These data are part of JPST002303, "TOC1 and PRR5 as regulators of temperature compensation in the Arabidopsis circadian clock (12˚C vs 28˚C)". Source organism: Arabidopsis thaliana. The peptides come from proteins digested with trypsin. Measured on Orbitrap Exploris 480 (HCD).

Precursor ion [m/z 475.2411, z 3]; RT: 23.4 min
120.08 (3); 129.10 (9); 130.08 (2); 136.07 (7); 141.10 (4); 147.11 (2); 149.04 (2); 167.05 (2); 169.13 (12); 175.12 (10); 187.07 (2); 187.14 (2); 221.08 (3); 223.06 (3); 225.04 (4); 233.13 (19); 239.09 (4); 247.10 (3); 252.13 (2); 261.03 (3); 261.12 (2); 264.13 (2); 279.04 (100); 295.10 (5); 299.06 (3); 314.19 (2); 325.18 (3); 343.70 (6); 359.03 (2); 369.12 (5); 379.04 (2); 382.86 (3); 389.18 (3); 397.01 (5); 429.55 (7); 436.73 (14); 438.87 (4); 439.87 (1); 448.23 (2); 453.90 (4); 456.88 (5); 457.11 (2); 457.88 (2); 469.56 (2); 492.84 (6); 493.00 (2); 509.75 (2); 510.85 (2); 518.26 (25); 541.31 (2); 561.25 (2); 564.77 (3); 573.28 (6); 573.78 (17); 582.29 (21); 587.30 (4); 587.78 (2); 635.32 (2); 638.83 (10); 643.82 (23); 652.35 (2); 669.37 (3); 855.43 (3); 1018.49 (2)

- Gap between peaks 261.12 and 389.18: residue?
  Subtraction gives 128.06, which matches the residue mass of glutamine (Q) (128.06).

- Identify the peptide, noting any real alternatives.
  M[+15.9949]LQYGEQNIRR
Confidence: 0.99

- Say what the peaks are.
  y8 2+: 518.26
y9 2+: 582.29
a2: 233.13
y9-NH3 2+: 573.78
y7 2+: 436.73
y1: 175.12
y10 2+: 638.83
imm(Y): 136.07
y9-H2O 2+: 573.28
y5 2+: 343.70
precursor-CH4SO 3+: 453.90
b3-CH4SO: 325.18
y7-NH3: 855.43
b3: 389.18
y5-NH3: 669.37
y4-NH3: 541.31
b2: 261.12
y8-NH3 2+: 509.75
precursor-NH3 3+: 469.56
y8-NH3: 1018.49
y2-NH3: 314.19

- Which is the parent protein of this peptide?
  26S proteasome non-ATPase regulatory subunit 2 homolog A (RPN1A, Q9SIV2), residues 660 to 670.

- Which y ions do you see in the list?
  y1, y5, y7, y8, y9 and y10.

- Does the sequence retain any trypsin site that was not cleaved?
  1 found, after R10.

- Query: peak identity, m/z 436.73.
  That peak, m/z 436.73, is y7 2+: the last 7 residues (GEQNIRR), charge 2+.